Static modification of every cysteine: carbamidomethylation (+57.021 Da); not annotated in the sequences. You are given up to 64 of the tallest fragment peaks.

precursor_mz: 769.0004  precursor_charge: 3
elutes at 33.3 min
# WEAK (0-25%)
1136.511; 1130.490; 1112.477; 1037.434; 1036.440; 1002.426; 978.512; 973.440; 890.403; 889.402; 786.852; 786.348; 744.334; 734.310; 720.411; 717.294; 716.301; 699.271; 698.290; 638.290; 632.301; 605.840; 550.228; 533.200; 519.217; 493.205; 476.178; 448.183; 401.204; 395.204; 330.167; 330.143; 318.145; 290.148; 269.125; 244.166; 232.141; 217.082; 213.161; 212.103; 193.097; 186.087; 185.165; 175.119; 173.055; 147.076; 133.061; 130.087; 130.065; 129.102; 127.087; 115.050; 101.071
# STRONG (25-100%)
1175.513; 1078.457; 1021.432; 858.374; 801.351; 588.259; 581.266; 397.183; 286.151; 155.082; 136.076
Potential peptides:
- QSGGYGPSPGGGQPGYGGYGEYGR	0.99
Elemental formula: C100H137N29O35
Monoisotopic mass: 2303.9832 Da
Share of listed intensity explained: 72%
Backbone bonds with an ion: 15 of 23
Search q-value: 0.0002
Taxon: Mycobacterium tuberculosis
Observed mass: 2303.979 Da
Residues whose order the peaks leave open: Q1-G4, P7-S8, P9-G12, G20-E21
Peak identities:
1175.513,y11
858.374,y8
136.076,Y immonium
588.259,y11^2
397.183,PGGGQ internal
801.351,y7
581.266,y5
155.082,GP internal
1078.457,y10
1021.432,y9
734.310,b8
1130.490,b13
175.119,y1
786.852,y16^2+i
716.301,b8-18
1112.477,b13-18
395.204,y3
744.334,y6
101.071,a1
533.200,b6-17
318.145,YGP internal
212.103,PGG internal
786.348,y16^2
550.228,b6
232.141,y2
330.143,b4
1002.426,b12
127.087,GP-28 internal
717.294,b8-17
493.205,b5
115.050,GG internal
1036.440,y22-18^2
186.087,GQ internal
476.178,b5-17
269.125,PGGG internal

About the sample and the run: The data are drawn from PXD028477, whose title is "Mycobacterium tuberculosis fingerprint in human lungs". The study's record names Homo sapiens and Mycobacterium tuberculosis H37Rv. Conditions of this sample: material: exhaled breath condensate; extract: total protein, trypsin digest. Enzymatic digestion was performed using trypsin. The mass spectrometer was Q Exactive HF-X.